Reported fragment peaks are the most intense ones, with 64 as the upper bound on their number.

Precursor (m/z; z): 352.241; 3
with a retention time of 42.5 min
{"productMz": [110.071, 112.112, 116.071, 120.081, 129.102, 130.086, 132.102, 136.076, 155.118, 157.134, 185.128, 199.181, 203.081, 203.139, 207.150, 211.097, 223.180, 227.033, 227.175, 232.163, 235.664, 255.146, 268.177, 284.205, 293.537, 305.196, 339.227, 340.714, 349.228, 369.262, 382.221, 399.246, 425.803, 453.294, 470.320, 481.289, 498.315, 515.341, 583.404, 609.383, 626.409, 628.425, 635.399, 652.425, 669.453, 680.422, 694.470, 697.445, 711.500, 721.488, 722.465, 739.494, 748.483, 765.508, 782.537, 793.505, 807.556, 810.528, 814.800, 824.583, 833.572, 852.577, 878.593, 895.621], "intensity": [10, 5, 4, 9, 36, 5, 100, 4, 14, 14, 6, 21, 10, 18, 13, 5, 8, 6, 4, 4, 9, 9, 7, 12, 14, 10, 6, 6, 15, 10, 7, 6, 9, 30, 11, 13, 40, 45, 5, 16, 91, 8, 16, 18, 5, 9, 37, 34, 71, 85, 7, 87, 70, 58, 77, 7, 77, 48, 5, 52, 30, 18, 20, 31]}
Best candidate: KRNVKLIAL - secure
Monoisotopic mass: 1053.7022 Da
Matched intensity: 42%
Bond coverage: 6 of 8
Protein match: Peroxiredoxin-6 (PRDX6, P30041)
Location: 63-71
Taxon: Homo sapiens
Neutral mass: 1053.701 Da
Order not shown by the fragments: K1-N3
Interpreted peaks: 132.102 -> y1, 203.139 -> y2, 399.246 -> b3, 498.315 -> b4, 626.409 -> b5, 739.494 -> b6, 852.577 -> b7, 185.128 -> y2-H2O, 268.177 -> b2-NH3, 382.221 -> b3-NH3, 481.289 -> b4-NH3, 609.383 -> b5-NH3, 305.196 -> b5-NH3++, 721.488 -> b6-H2O, 722.465 -> b6-NH3, 470.320 -> a4, 711.500 -> a6, 824.583 -> a7

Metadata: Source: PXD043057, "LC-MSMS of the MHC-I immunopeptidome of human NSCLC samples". This sample is of Homo sapiens origin. Conditions of this sample: material: lung tumor tissue; clinical group: non-small cell lung carcinoma; extract: MHC class I immunoprecipitation (W6/32), eluted peptides. Measurement was carried out with no protease digestion. Instrument: orbitrap.